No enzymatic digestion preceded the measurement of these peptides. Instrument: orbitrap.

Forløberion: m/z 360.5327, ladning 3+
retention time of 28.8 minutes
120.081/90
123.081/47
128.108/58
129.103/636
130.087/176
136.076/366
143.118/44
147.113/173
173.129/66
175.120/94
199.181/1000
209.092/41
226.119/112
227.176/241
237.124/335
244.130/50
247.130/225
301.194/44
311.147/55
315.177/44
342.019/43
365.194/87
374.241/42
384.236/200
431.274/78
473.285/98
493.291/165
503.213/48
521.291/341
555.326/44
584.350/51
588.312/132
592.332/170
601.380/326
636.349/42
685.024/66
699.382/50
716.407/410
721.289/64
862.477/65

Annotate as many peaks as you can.
147.113,y1
431.274,y3
601.380,y5
301.194,y5²⁺
716.407,y6
129.103,y1-H2O
130.087,y1-NH3
584.350,y5-NH3
699.382,y6-NH3
173.129,a2
136.076,imm(Y)

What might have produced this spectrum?
VTYDGIQRK (secure, 99%)

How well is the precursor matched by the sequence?
Error in ppm: -0.8 (calculated m/z 360.5330).